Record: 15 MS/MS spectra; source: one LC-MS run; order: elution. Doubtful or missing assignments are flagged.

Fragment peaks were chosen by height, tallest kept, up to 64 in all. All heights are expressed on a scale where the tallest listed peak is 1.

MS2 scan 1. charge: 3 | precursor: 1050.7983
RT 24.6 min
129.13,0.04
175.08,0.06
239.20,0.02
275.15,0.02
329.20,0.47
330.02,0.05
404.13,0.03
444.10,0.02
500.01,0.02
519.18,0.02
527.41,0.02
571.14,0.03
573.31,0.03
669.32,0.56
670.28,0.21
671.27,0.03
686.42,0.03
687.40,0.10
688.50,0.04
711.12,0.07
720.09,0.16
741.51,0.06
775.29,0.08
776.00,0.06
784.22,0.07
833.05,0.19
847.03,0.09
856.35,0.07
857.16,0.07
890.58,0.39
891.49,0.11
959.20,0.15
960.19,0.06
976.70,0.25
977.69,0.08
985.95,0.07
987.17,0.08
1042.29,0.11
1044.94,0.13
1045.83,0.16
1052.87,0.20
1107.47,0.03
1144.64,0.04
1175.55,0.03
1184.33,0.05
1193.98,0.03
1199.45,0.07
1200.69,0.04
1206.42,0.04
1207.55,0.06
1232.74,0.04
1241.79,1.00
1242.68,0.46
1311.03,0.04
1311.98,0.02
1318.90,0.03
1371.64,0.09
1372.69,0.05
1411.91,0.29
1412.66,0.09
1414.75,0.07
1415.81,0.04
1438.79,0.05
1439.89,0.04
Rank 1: SGR(me2)GGSGVQSSRFEEDDGDVAMNDPQDGPR
Estimated confidence: 70%
Alternatives: SGRGGSGVQSSR(me2)FEEDDGDVAMNDPQDGPR (confidence 10%); anything else (confidence 20%)
The peaks do not settle the modification site.
Ion assignments (top candidate): 1241.79 -> b24^2+; 669.32 -> y6; 329.20 -> y3 or b3; 890.58 -> b17^2+; 1411.91 -> y27^2+ or b27^2+; 976.70 -> b19^2+; 670.28 -> y6 isotope; 1052.87 -> b21-H2O^2+ or b21-NH3^2+; 833.05 -> b16^2+; 1044.94 -> precursor-H2O^3+; 1371.64 -> y13; 775.29 -> b15^2+; 1199.45 -> y11; 784.22 -> y7; 175.08 -> y1; 1184.33 -> b23^2+; 1372.69 -> y13 isotope; 1311.03 -> y24^2+; 1144.64 -> b12; 444.10 -> y4

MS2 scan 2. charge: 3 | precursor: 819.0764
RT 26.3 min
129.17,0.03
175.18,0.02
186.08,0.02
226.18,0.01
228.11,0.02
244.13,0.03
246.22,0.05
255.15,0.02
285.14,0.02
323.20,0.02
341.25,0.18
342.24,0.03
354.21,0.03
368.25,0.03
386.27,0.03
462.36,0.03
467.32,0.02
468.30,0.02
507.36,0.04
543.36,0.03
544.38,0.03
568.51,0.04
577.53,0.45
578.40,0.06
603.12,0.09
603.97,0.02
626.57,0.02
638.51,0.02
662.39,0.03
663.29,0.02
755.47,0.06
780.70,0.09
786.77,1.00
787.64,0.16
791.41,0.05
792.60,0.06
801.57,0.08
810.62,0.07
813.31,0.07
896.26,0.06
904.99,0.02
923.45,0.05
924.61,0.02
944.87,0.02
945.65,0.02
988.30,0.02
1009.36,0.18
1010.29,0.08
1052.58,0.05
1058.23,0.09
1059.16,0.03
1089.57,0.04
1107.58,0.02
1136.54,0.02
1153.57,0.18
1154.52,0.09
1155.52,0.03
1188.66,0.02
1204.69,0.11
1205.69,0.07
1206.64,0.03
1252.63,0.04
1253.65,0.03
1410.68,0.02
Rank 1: AASRDQLRDAS(ph)PPPAFKPEPPK
Estimated confidence: 90%
Matched intensity: 63%; Protein's organism: Mus musculus
Ion assignments: 786.77 -> precursor-H3PO4^3+; 577.53 -> b11-H3PO4^2+; 341.25 -> y3; 1009.36 -> b19-H3PO4^2+; 1153.57 -> b11-H3PO4; 1204.69 -> y11; 603.12 -> y11^2+; 1154.52 -> b11-H3PO4 isotope; 1058.23 -> b19^2+; 813.31 -> precursor-H2O^3+; 1205.69 -> y11 isotope; 896.26 -> b17-H3PO4^2+; 507.36 -> b9^2+; 1089.57 -> y10-H2O; 129.17 -> y1-H2O; 244.13 -> y2; 368.25 -> b4-H2O; 386.27 -> b4; 1107.58 -> y10

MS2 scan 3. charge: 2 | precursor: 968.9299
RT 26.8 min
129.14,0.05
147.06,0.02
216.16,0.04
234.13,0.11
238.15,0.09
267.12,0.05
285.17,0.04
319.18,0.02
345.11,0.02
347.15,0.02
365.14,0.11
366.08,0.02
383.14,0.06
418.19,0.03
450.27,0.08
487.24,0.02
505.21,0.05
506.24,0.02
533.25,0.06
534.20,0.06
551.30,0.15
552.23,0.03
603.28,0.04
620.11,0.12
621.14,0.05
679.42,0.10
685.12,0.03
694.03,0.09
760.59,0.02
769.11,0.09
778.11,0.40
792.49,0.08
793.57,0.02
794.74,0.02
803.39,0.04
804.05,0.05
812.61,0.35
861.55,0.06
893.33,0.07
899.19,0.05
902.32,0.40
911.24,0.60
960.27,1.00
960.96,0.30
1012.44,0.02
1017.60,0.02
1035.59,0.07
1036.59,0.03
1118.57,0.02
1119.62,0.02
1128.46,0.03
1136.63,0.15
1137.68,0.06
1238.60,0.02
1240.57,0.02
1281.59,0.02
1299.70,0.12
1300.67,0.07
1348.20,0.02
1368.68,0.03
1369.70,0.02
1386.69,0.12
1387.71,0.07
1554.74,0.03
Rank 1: QSS(ph)PASYTNELKTSESK
Estimated confidence: 95%
Matched intensity: 70%; Protein's organism: Mus musculus
Ion assignments: 960.27 -> precursor-H2O^2+; 902.32 -> b8; 778.11 -> y14^2+; 812.61 -> y15-H3PO4^2+; 1136.63 -> y10; 551.30 -> y5 or b5; 1386.69 -> y12; 1299.70 -> y11; 620.11 -> b6-H2O; 234.13 -> y2; 365.14 -> b3-H2O; 679.42 -> y6; 769.11 -> y14-H2O^2+; 694.03 -> y12^2+ or b12^2+; 792.49 -> y7; 450.27 -> y4; 1035.59 -> y9; 1387.71 -> y12 isotope; 1300.67 -> y11 isotope; 1137.68 -> y10 isotope; 383.14 -> b3; 534.20 -> b5-NH3; 861.55 -> y15^2+; 129.14 -> y1-H2O; 803.39 -> b15-H3PO4^2+; 285.17 -> b3-H3PO4; 1128.46 -> b10-NH3; 1036.59 -> y9 isotope; 1554.74 -> y14; 1118.57 -> y10-H2O; 147.06 -> y1; 793.57 -> y7 isotope; 1240.57 -> b11-H2O; 1017.60 -> y9-H2O; 1281.59 -> y11-H2O

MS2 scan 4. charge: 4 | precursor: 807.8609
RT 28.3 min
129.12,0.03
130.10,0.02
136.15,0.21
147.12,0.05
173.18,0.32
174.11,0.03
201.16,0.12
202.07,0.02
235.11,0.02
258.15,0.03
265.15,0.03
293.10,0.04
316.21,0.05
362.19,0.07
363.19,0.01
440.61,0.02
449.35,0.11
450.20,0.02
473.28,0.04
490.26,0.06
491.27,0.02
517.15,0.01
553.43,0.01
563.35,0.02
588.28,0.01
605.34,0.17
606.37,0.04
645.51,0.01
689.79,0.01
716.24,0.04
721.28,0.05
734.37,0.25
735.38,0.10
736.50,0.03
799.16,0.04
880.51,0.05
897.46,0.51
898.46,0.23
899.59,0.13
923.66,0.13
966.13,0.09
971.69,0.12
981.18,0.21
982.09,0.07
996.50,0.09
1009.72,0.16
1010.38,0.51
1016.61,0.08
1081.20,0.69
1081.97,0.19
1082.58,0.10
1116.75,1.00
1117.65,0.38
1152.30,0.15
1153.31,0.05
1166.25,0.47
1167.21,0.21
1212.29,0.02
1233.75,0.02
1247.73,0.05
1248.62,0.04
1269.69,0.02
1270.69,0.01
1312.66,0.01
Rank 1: SLDSEGTRAGEEDRGQLEDDAVYEDQSQK picked at isotope +1
Estimated confidence: 98%
Matched intensity: 63%; Protein's organism: Mus musculus
Ion assignments: 1116.75 -> b21^2+; 1081.20 -> b20^2+; 897.46 -> y7; 1166.25 -> b22^2+; 173.18 -> a2; 734.37 -> y6; 898.46 -> y7 isotope; 136.15 -> imm Y; 605.34 -> y5; 971.69 -> y26^3+; 201.16 -> b2; 449.35 -> y7^2+; 735.38 -> y6 isotope; 966.13 -> b18^2+; 996.50 -> y8; 362.19 -> y3; 490.26 -> y4; 316.21 -> b3; 147.12 -> y1; 1247.73 -> b23^2+; 606.37 -> y5 isotope; 473.28 -> y4-NH3; 129.12 -> y1-H2O; 258.15 -> y2-NH3; 1269.69 -> y22^2+; 491.27 -> y4 isotope; 363.19 -> y3 isotope

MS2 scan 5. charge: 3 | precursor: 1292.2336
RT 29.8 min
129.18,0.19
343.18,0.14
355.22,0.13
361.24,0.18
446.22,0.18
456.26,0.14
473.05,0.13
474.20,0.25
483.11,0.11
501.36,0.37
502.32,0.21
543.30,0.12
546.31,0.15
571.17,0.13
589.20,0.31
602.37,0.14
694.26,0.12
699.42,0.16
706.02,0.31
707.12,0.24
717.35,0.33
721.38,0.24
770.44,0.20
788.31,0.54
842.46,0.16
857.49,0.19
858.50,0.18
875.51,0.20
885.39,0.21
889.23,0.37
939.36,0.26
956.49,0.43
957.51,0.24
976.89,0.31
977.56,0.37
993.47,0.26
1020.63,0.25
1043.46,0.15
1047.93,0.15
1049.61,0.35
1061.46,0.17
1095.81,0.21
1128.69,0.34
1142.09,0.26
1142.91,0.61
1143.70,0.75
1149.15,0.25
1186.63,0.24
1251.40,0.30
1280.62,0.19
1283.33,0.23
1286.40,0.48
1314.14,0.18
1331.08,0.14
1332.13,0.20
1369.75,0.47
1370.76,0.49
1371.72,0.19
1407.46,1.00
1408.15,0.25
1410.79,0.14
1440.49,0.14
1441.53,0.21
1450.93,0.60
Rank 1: ASSDLDQASVSPSEEDSESPSESEKTSDQDFTPEKK picked at isotope +1
Estimated confidence: 50%
Alternatives: ASSDLDQASVSPSEEDSESPSESEKTSDQ(deam)DFTPEKK (confidence 40%)
The 1 Da shift has two readings: isotope or deamidation.
Protein's organism: Mus musculus
Ion assignments (top candidate): 1407.46 -> y25^2+; 1450.93 -> y26^2+; 788.31 -> b8; 956.49 -> b10-H2O; 501.36 -> y4; 1128.69 -> y20^2+; 717.35 -> b7; 976.89 -> y17^2+; 589.20 -> b6; 474.20 -> b5; 1020.63 -> y18^2+; 957.51 -> b10-H2O isotope; 1441.53 -> b28^2+ or y26-H2O^2+; 1095.81 -> y30^3+; 361.24 -> b4; 446.22 -> a5; 1061.46 -> b11; 1043.46 -> b11-H2O; 343.18 -> b4-H2O; 456.26 -> b5-H2O; 602.37 -> y5; 571.17 -> b6-H2O

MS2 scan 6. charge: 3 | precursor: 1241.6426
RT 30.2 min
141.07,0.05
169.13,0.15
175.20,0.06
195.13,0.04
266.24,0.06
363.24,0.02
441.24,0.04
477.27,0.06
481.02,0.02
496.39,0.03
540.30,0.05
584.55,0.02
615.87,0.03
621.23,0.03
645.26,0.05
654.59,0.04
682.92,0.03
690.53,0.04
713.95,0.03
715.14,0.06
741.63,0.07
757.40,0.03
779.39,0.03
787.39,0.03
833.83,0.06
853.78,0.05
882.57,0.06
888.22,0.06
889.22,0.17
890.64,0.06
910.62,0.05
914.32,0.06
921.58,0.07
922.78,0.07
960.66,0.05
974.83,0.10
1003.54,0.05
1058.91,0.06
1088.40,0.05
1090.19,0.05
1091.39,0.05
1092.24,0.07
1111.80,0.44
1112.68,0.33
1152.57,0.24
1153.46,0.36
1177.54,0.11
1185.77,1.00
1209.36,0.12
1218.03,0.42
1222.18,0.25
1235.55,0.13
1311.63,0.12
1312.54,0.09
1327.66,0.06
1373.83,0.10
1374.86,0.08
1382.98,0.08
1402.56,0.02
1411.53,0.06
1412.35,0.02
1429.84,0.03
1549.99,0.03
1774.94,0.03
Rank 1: APPPPGKPAAQNVHSEQKLPHDATLGSQQSLVYMK picked at isotope +1
Estimated confidence: 80%
Alternatives: APPPPGKPAAQN(deam)VHSEQKLPHDATLGSQQSLVYMK (confidence 5%); anything else (confidence 15%)
The 1 Da shift has two readings: isotope or deamidation.
Protein's organism: Mus musculus
Ion assignments (top candidate): 1185.77 -> y33^3+; 1218.03 -> y34^3+; 169.13 -> b2; 1311.63 -> b26-NH3^2+ or b26-H2O^2+; 974.83 -> b19^2+; 888.22 -> y16^2+; 266.24 -> b3; 141.07 -> a2; 1088.40 -> y30^3+; 540.30 -> y4; 645.26 -> b7; 441.24 -> y3; 1774.94 -> y16; 363.24 -> b4

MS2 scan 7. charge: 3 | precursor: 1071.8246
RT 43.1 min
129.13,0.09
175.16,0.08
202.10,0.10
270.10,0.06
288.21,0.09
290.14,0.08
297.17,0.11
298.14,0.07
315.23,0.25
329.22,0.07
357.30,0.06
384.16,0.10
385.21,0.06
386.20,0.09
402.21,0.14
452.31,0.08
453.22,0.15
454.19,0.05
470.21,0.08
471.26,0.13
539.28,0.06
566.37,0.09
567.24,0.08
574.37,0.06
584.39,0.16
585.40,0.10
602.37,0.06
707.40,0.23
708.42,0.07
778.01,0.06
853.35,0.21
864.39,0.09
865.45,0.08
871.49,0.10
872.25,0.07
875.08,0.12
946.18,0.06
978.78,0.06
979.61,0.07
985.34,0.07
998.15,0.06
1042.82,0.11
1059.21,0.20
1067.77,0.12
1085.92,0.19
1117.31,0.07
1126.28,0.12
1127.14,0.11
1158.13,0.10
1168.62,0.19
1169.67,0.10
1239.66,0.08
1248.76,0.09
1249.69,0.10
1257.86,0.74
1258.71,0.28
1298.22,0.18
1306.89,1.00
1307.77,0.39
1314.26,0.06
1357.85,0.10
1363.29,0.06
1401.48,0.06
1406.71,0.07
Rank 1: NSLSSLPTYSTGGAEPTTNS(ph)PGGHLPSHGPGR
Estimated confidence: 60%
Alternatives: NSLSSLPTY(ph)STGGAEPTTNSPGGHLPSHGPGR (confidence 10%); anything else (confidence 30%)
The peaks do not settle the modification site.
Ion assignments (top candidate): 1306.89 -> y26^2+; 1257.86 -> y26-H3PO4^2+ or y25^2+; 315.23 -> b3; 707.40 -> y7; 1168.62 -> y12; 584.39 -> b6-H2O; 402.21 -> b4; 471.26 -> b5-H2O; 1126.28 -> y23^2+; 875.08 -> y17^2+; 297.17 -> b3-H2O; 202.10 -> b2; 384.16 -> b4-H2O; 1357.85 -> y28-H3PO4^2+; 1169.67 -> y12 isotope; 871.49 -> y26^3+; 386.20 -> y4; 175.16 -> y1; 1406.71 -> y28^2+; 708.42 -> y7 isotope; 329.22 -> y3; 1401.48 -> y29-H3PO4^2+; 602.37 -> b6; 1363.29 -> y27^2+; 574.37 -> a6; 1314.26 -> y27-H3PO4^2+

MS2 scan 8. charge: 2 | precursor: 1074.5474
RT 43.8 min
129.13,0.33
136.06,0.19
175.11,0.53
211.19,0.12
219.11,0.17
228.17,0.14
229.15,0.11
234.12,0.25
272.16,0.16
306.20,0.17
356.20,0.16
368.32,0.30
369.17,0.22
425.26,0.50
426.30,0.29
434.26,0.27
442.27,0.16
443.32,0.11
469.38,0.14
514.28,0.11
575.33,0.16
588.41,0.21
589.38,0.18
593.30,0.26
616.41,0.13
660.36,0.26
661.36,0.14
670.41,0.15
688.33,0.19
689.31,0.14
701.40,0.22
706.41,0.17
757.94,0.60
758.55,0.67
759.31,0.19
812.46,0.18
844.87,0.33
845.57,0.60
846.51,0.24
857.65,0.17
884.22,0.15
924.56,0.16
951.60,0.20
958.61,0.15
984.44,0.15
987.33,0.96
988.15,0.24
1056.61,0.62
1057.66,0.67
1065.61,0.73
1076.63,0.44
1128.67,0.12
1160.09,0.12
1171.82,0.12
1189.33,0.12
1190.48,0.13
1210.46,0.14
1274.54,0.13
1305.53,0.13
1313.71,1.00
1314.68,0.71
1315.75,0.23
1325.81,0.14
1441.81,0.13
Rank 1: SSPYGTLKPEEISGPGLAESK picked at isotope +1
Estimated confidence: 99%
Matched intensity: 41%; Protein's organism: Mus musculus
Ion assignments: 1313.71 -> y13; 987.33 -> y19^2+; 1314.68 -> y13 isotope; 758.55 -> y8; 845.57 -> y9; 175.11 -> b2; 129.13 -> y1-H2O; 434.26 -> y4; 593.30 -> b6; 234.12 -> y2; 846.51 -> y9 isotope; 701.40 -> y7; 688.33 -> b7-H2O; 136.06 -> imm Y; 706.41 -> b7; 575.33 -> b6-H2O; 272.16 -> b3; 958.61 -> y10; 1441.81 -> y14

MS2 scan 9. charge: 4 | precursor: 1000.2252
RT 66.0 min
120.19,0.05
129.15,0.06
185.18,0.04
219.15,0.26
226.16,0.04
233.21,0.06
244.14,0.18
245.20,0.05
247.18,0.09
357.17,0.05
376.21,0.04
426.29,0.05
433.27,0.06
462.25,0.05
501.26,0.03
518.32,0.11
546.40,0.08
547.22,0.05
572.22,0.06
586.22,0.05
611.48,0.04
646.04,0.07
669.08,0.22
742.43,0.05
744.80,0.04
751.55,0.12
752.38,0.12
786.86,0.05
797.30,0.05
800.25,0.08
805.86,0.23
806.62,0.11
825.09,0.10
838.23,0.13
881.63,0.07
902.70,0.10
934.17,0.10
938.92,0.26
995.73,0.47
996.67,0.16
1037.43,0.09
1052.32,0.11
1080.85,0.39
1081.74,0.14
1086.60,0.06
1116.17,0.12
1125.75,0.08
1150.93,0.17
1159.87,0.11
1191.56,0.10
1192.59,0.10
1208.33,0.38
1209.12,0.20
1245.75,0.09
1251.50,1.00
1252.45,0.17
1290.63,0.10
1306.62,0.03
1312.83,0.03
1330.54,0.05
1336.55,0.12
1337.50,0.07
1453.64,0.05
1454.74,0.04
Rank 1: VFPGFPHSQPEDEDPSAGLGEEGSSGSLSREENTILPK picked at isotope +1
Estimated confidence: 85%
Alternatives: anything else (confidence 15%)
Matched intensity: 29%; Protein's organism: Mus musculus
Ion assignments: 1080.85 -> y21^2+; 1208.33 -> y24^2+; 219.15 -> a2; 805.86 -> y24^3+; 244.14 -> y2; 838.23 -> y16^2+ or y25-H2O^3+; 1116.17 -> y22^2+; 1159.87 -> y23^2+; 1052.32 -> y20^2+; 902.70 -> y17^2+; 247.18 -> b2; 129.15 -> y1-H2O; 120.19 -> imm F; 357.17 -> y3; 226.16 -> y2-H2O

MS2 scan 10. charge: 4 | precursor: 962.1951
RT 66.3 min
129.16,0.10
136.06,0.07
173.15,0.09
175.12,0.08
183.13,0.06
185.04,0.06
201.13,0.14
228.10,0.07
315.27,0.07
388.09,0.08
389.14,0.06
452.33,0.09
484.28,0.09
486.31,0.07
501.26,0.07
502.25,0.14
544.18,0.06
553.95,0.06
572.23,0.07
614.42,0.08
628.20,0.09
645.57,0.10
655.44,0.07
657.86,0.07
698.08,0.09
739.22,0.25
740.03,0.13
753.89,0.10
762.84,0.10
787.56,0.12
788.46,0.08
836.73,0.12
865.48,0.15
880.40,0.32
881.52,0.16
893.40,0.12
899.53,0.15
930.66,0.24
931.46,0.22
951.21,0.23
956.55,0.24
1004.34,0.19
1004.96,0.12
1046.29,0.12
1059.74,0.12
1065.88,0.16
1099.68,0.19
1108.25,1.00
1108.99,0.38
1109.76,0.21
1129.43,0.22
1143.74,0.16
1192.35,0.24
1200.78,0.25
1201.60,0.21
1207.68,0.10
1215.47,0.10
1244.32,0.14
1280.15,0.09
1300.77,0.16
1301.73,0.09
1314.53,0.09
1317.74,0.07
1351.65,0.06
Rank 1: LSATEPSDEDTVSLNAPMSNIVEEDQTIKEDACHR picked at isotope +1
Estimated confidence: 85%
Alternatives: anything else (confidence 15%)
Matched intensity: 31%; Protein's organism: Mus musculus
Ion assignments: 1108.25 -> y19^2+; 739.22 -> y19^3+; 1200.78 -> y10 or y21^2+; 1143.74 -> y20^2+; 1300.77 -> y23^2+; 502.25 -> b5; 201.13 -> b2; 1059.74 -> y18^2+; 787.56 -> y13^2+; 762.84 -> y20^3+; 484.28 -> b5-H2O; 173.15 -> a2; 175.12 -> y1; 486.31 -> y4; 183.13 -> b2-H2O

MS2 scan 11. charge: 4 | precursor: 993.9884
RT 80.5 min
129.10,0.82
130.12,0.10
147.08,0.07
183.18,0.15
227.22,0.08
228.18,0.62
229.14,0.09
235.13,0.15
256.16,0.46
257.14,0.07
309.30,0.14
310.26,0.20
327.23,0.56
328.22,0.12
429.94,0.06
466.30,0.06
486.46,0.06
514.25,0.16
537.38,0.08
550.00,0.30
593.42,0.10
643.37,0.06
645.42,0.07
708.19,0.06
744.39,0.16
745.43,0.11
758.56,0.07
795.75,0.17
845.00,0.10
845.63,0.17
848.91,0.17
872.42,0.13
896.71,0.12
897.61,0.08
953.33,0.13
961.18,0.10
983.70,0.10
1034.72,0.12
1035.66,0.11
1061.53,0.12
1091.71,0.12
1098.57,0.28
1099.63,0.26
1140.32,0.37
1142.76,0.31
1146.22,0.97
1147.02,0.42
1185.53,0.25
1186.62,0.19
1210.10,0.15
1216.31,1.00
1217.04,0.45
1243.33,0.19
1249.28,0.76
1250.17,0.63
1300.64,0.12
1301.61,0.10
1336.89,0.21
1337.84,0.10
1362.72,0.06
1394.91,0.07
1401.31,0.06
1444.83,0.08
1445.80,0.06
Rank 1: VKVPLPHSILSESSDVCLFTKDEFDSPEQTEGFYK picked at isotope +1
Estimated confidence: 99%
Matched intensity: 59%; Protein's organism: Mus musculus
Ion assignments: 1216.31 -> y32^3+; 1146.22 -> y30^3+; 129.10 -> y1-H2O; 1249.28 -> y33^3+ or y21^2+; 228.18 -> b2; 327.23 -> b3; 1142.76 -> y19^2+; 550.00 -> y9^2+; 1098.57 -> y9; 1185.53 -> y10; 1336.89 -> b24^2+ or y23^2+; 310.26 -> y2 or b3-NH3; 1186.62 -> y10 isotope; 744.39 -> y6; 514.25 -> y4; 872.42 -> y7; 1034.72 -> y17^2+; 896.71 -> b17^2+; 1300.64 -> y11; 1301.61 -> y11 isotope; 961.18 -> y16^2+; 845.00 -> b16^2+; 593.42 -> y10^2+; 1444.83 -> y25^2+; 537.38 -> b5; 147.08 -> y1; 429.94 -> b8^2+; 643.37 -> y5; 1401.31 -> y24^2+; 486.46 -> b9^2+

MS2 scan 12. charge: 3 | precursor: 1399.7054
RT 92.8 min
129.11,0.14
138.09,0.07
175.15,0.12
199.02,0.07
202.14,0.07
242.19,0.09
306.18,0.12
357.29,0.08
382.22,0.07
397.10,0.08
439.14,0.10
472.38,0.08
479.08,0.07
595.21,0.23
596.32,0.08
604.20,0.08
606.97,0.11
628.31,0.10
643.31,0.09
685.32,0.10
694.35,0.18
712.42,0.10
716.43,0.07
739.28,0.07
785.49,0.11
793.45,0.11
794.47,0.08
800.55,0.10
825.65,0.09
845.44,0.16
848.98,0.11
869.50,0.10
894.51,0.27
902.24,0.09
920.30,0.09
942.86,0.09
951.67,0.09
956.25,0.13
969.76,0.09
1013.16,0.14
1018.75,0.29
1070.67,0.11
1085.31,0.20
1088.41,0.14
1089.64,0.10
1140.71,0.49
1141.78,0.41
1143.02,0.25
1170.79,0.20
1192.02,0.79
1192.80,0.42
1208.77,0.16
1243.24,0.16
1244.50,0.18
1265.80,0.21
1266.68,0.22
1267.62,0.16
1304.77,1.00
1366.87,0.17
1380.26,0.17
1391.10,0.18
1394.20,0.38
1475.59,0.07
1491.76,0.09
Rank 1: IRLYAVEKNPNAVVTLENWQFEEWGSQVTVVSSDMR picked at isotope +2
Estimated confidence: 85%
Alternatives: anything else (confidence 15%)
Matched intensity: 22%; Protein's organism: Mus musculus
Ion assignments: 894.51 -> y8; 595.21 -> y5; 1265.80 -> y12; 694.35 -> y6; 845.44 -> b7; 1208.77 -> y11; 1013.16 -> b18^2+; 956.25 -> b17^2+; 306.18 -> y2; 175.15 -> y1; 793.45 -> y7; 1070.67 -> b9-NH3; 685.32 -> b12^2+; 242.19 -> a2; 596.32 -> y5 isotope; 397.10 -> y7^2+; 202.14 -> y3-H2O^2+; 716.43 -> b6

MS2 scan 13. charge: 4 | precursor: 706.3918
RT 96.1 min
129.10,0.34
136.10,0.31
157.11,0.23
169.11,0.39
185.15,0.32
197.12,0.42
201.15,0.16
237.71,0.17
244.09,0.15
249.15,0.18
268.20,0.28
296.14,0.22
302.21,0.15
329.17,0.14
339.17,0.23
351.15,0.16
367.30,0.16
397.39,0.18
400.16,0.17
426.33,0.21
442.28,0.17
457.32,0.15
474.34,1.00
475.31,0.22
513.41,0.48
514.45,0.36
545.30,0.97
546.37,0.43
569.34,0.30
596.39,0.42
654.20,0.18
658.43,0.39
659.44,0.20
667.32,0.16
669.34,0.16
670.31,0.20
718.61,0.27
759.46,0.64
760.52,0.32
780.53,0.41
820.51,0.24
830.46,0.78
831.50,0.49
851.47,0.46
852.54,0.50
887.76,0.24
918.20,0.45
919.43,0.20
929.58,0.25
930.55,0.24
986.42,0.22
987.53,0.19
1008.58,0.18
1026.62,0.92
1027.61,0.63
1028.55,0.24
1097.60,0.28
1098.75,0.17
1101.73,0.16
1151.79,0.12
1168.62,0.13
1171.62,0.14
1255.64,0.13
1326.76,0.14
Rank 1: LAQEAPGLAFTTPVVASAAPVATLAPTTR picked at isotope +1
Estimated confidence: 99%
Matched intensity: 59%; Protein's organism: Mus musculus
Ion assignments: 474.34 -> y4; 545.30 -> y5; 1026.62 -> y10; 830.46 -> y8; 759.46 -> y7; 1027.61 -> y10 isotope; 831.50 -> y8 isotope; 513.41 -> b5; 851.47 -> b9; 546.37 -> y5 isotope; 780.53 -> b8; 658.43 -> y6; 760.52 -> y7 isotope; 185.15 -> b2; 1097.60 -> y11; 929.58 -> y9; 157.11 -> a2 or y1-H2O; 986.42 -> y20^2+; 475.31 -> y4 isotope; 296.14 -> b3-NH3; 426.33 -> b9^2+; 659.44 -> y6 isotope; 1008.58 -> y10-H2O; 237.71 -> y4^2+; 1098.75 -> y11 isotope; 442.28 -> b4; 667.32 -> b7; 457.32 -> y4-NH3; 1326.76 -> y14; 1168.62 -> y12; 1255.64 -> y13

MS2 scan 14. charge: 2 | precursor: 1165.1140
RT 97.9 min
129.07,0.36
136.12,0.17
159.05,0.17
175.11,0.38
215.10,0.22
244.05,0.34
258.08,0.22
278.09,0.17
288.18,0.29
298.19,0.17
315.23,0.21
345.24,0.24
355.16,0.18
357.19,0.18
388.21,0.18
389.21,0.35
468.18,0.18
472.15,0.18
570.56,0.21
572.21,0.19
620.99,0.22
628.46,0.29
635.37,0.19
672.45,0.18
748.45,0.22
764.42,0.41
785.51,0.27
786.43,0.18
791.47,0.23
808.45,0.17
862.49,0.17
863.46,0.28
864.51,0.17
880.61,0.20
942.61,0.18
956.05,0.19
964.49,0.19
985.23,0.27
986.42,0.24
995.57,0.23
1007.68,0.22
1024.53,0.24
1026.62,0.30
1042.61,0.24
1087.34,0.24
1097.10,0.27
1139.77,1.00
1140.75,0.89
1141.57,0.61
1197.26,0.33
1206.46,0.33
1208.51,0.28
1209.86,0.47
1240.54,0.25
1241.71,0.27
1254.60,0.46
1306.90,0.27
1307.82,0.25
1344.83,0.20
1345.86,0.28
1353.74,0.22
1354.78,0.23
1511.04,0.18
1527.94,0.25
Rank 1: KDEVYLNLVLDYVPETVYR picked at isotope +1
Estimated confidence: 99%
Matched intensity: 27%; Protein's organism: Mus musculus
Ion assignments: 1141.57 -> y9; 1254.60 -> y10; 764.42 -> y6; 175.11 -> y1; 244.05 -> b2; 1026.62 -> y8; 863.46 -> y7; 345.24 -> a3; 1354.78 -> y11 isotope; 1353.74 -> y11; 748.45 -> b6; 635.37 -> b5; 355.16 -> b3-H2O; 472.15 -> b4; 864.51 -> y7 isotope; 136.12 -> imm Y; 862.49 -> b7

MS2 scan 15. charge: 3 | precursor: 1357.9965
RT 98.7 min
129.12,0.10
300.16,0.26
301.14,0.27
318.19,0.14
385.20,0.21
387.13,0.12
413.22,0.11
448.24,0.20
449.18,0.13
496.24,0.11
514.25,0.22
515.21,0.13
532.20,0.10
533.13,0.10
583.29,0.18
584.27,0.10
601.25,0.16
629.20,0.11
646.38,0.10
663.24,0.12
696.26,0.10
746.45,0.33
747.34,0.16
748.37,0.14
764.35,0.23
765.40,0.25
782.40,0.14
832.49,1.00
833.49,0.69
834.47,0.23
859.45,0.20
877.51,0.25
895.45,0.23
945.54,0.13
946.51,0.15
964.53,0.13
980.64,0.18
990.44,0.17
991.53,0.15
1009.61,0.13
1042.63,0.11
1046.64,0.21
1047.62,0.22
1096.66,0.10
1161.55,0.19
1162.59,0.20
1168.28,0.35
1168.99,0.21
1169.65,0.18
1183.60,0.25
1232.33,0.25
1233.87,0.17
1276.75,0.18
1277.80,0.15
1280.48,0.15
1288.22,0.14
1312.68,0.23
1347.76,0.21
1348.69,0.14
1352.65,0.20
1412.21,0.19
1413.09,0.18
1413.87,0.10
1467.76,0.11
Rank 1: ESTLTSYIILQTEEKPSSLSTDGQDADDTLPSSIFGPK picked at isotope +1
Estimated confidence: 35%
Alternatives: ESTLTSYIILQTEEKPSSLSTDGQ(deam)DADDTLPSSIFGPK (confidence 30%); ESTLTSYIILQ(deam)TEEKPSSLSTDGQDADDTLPSSIFGPK (confidence 10%); anything else (confidence 25%)
Ion assignments (top candidate): 832.49 -> y8; 833.49 -> y8 isotope; 1168.28 -> y23^2+; 301.14 -> y3; 300.16 -> b3-H2O; 877.51 -> b8-H2O; 1232.33 -> y24^2+ or b23-H2O^2+; 764.35 -> b7-H2O; 895.45 -> b8; 514.25 -> b5-H2O; 1046.64 -> y10; 1347.76 -> y13; 448.24 -> y4; 1161.55 -> y11; 1276.75 -> y12; 990.44 -> b9-H2O; 601.25 -> b6-H2O; 1277.80 -> y12 isotope; 782.40 -> b7; 318.19 -> b3; 1348.69 -> y13 isotope; 945.54 -> y9; 413.22 -> b4-H2O; 129.12 -> y1-H2O; 532.20 -> b5

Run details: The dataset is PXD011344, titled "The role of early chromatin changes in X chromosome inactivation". Material from Mus musculus was analysed. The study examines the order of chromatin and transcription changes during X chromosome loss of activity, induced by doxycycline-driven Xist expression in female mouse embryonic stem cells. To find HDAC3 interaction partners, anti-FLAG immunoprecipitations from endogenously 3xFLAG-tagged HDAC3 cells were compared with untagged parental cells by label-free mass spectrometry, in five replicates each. Recorded for this sample: strain: TX1072 female embryonic stem cell line or derived clone; material: embryonic stem cell nuclear extract; extract: anti-FLAG immunoprecipitation, on-bead digest. The digestion used trypsin. Fragmentation by HCD; spectra measured on Orbitrap Fusion. Expect fragment mass errors of up to 0.5 m/z.